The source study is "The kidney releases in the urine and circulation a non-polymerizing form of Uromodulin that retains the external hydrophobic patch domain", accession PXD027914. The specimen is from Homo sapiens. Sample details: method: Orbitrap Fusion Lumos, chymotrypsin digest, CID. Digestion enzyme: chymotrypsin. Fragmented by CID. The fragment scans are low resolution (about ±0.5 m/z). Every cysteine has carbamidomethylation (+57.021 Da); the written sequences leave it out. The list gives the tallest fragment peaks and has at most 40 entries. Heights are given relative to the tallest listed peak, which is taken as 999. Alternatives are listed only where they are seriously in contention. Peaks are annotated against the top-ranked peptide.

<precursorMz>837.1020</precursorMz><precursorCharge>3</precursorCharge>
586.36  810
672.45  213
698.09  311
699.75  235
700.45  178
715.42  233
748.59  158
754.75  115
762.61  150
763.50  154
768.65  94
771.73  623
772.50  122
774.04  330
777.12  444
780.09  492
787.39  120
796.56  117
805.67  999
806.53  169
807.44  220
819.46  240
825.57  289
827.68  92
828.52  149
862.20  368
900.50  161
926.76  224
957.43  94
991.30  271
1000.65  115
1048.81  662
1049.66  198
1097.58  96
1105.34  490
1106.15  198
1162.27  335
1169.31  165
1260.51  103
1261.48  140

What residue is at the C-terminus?
Alanine (A).

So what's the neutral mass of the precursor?
2508.284 Da, from (m/z − 1.00728) × 3.

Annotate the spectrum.
827.68 (y8), 698.09 (y13++), 748.59 (y14++ +T), 777.12 (y15++ +G), 805.67 (y16++ +G), 862.20 (y17++ +L), 926.76 (y18++ +E), 991.30 (y19++ +E), 1048.81 (y20++ +D), 699.75 (y20+++), 1105.34 (y21++ +L), 1169.31 (y22++ +Q), 780.09 (y22+++), 787.39 (b7), 900.50 (b8 +L), 957.43 (b9 +G), 1162.27 (b22++), 796.56 (y16-H2O++), 1097.58 (b21++ or b11-H2O)

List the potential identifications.
TAQLDEELGGTPVQSRVVQGKEPA - 99%

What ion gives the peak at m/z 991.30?
m/z 991.30 is due to y19++, that is, the last 19 residues (EELGGTPVQSRVVQGKEPA), charge 2+.